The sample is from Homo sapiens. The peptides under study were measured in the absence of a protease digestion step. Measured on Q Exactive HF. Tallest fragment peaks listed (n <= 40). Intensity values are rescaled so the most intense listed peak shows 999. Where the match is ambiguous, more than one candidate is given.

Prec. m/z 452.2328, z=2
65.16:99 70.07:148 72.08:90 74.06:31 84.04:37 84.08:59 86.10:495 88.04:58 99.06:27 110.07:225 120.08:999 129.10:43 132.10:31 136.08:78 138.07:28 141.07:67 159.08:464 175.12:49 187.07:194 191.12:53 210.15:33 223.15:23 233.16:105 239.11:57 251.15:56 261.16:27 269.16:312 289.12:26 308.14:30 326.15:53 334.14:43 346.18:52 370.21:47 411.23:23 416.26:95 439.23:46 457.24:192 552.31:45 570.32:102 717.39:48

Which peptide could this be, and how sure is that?
DAFLSTHL (high, 99%)

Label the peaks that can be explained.
74.06 immonium T
86.10 immonium L/I
88.04 a1+
110.07 immonium H
120.08 immonium F
132.10 y1+
159.08 a2+
187.07 b2+
233.16 internal-FL-CO
239.11 internal-TH
251.15 y2-H2O+
261.16 internal-FL
269.16 y2+
308.14 internal-STH-H2O
326.15 internal-STH
334.14 b3+
370.21 y3+
439.23 y4-H2O+
457.24 y4+
552.31 y5-H2O+
570.32 y5+
717.39 y6+

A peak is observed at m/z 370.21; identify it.
The signal at m/z 370.21 corresponds to y3+, namely the last 3 residues (THL), charge 1+.

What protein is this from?
C3a anaphylatoxin chemotactic receptor (C3AR1, Q16581), residues 287 to 294.